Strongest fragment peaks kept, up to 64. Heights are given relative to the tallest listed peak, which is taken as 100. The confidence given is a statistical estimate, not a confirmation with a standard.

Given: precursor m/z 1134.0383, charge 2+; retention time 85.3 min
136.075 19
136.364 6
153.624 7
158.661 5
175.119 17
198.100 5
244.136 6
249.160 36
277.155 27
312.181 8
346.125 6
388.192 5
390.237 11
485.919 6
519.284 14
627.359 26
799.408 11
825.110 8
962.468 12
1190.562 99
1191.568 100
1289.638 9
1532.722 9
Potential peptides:
* YILESEENVPMYGDTTIHR, 99%
Mods: none; Molecular formula: C99H151N25O34S; Monoisotopic mass: 2266.0576 Da; Explained intensity: 89%; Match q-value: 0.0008; Neutral mass: 2266.062 Da
Fragment ions: 175.119 -> y1, 312.181 -> y2, 627.359 -> y5, 799.408 -> y7, 962.468 -> y8, 1190.562 -> y10, 1289.638 -> y11, 1532.722 -> y13, 277.155 -> b2, 390.237 -> b3, 519.284 -> b4, 249.160 -> a2, 346.125 -> int(ESE), 136.075 -> imm. Y, 1191.568 -> y10 iso1

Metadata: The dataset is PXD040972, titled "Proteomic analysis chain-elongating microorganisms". Conditions of this sample: organism: Clostridium kluyveri-dominated enrichment culture; material: cell pellet; medium: mineral medium. Proteins were subjected to digestion with trypsin. The fragmentation method was HCD, and the measurements were made on Q Exactive.